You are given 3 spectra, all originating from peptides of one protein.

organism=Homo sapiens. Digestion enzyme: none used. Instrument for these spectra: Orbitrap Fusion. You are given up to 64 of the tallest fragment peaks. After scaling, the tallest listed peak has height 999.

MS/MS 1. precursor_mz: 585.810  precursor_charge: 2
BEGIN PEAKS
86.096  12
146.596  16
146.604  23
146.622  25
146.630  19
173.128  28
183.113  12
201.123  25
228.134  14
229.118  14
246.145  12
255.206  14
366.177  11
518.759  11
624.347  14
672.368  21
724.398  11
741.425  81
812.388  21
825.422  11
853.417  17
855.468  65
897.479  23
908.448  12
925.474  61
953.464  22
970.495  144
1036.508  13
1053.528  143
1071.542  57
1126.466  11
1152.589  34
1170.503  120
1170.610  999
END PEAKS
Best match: VTDNPRELQV (99%)
Peaks accounted for:
ion	m/z
imm. L/I	86.096
a2	173.128
b2-H2O	183.113
b2	201.123
y2-H2O	228.134
y2-NH3	229.118
y2	246.145
b9-NH3 2+	518.759
int PRELQ	624.347
y6-NH3	724.398
y6	741.425
b7	812.388
y7	855.468
a8	897.479
b8-NH3	908.448
b8	925.474
y8-NH3	953.464
y8	970.495
b9-NH3	1036.508
b9	1053.528
y9	1071.542
precursor	1170.610

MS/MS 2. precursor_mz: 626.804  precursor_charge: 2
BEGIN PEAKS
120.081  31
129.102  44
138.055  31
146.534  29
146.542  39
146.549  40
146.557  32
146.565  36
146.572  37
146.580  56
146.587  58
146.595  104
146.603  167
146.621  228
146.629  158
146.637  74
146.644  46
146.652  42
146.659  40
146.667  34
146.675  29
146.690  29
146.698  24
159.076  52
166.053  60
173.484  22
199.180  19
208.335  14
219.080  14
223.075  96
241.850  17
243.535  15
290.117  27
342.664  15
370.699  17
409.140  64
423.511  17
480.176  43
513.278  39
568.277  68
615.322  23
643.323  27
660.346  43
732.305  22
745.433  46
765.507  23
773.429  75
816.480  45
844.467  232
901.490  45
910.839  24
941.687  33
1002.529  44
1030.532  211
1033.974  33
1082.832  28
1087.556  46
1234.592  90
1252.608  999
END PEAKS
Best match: RLNEFLAGEGM(ox) (99%)
Peaks accounted for:
ion	m/z
imm. F	120.081
y2-CH4SO	159.076
y1	166.053
y2	223.075
y4	409.140
y5	480.176
b4	513.278
b5-NH3	643.323
b5	660.346
a6	745.433
b6	773.429
b7	844.467
b8	901.490
b9	1030.532
b10	1087.556
precursor	1252.608

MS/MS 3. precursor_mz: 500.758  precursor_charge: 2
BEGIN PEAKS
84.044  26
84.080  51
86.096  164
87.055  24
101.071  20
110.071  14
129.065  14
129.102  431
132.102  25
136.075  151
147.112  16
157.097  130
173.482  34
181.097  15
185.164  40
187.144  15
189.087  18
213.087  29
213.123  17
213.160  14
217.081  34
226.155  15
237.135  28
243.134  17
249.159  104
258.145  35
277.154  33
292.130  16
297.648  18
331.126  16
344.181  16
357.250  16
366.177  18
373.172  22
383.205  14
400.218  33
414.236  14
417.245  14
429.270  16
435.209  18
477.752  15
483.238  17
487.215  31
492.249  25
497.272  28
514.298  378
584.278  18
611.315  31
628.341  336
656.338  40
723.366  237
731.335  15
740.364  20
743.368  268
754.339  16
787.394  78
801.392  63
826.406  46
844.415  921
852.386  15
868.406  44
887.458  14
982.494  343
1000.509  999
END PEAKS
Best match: GVTDNPREL (99%)
Peaks accounted for:
ion	m/z
imm. E-H2O	84.044
imm. L/I	86.096
imm. N	87.055
a2	129.102
y1	132.102
b2	157.097
int TD-CO	189.087
int TD	217.081
y2-H2O	243.134
b3	258.145
int TDN	331.126
b4	373.172
int PRE	383.205
y3-NH3	400.218
y3	417.245
b8 2+	435.209
b5	487.215
y4-NH3	497.272
y4	514.298
y5-NH3	611.315
y5	628.341
b7	740.364
y6	743.368
y7-H2O	826.406
y7	844.415
b8-NH3	852.386
precursor	1000.509

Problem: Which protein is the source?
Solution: Modulator of apoptosis 1 (MOAP1, Q96BY2).

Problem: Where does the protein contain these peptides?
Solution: RLNEFLAGEGM (105-115), GVTDNPREL (242-250), VTDNPRELQV (243-252).

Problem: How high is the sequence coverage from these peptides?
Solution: The peptides cover 22 of the 351 residues, i.e. 6%.